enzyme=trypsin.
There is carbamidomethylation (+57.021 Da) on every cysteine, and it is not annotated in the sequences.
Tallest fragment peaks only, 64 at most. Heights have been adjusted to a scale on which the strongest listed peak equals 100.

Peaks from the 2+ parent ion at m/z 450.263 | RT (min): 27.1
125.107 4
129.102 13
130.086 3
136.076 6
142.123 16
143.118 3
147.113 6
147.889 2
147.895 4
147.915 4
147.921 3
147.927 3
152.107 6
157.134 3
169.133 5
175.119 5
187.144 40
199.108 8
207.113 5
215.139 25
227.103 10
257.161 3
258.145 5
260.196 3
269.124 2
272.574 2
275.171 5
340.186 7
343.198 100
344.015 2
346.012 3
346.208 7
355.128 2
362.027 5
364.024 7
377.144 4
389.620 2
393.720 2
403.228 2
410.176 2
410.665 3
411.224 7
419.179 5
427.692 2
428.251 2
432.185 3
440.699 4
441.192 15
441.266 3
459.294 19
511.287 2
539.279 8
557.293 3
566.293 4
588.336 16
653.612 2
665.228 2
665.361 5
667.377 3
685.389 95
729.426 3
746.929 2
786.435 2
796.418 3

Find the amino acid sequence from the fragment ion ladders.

A precursor at m/z 450.263 with charge 2+ means a neutral mass of 898.511 Da.

y ladder as read from the C-terminus, with water plus a proton (19.018) as the base:
y1 147.113: +128.095 = K
y2 275.171: +128.058 = Q
y3 346.208: +71.037 = A
y4 459.294: +113.086 = L/I
y5 588.336: +129.042 = E
y6 685.389: +97.053 = P
y7 786.435: +101.046 = T
Intact peptide (MH+) less the final y ion: 113.08 = L/I

It matches LTPELAQK, which is 898.512 Da by calculation. Note that the steps do not separate L from I.

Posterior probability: 99%
Peak labels:
- y1-H2O, 129.102
- y1-NH3, 130.086
- y1, 147.113
- a2, 187.144
- int. TP, 199.108
- b2, 215.139
- int. PE, 227.103
- y2-H2O, 257.161
- y2-NH3, 258.145
- y2, 275.171
- int. PEL, 340.186
- y6++, 343.198
- y3, 346.208
- y7++, 393.720
- int. PELA, 411.224
- y4, 459.294
- int. PELAQ, 539.279
- y5, 588.336
- y6-H2O, 667.377
- y6, 685.389
- y7, 786.435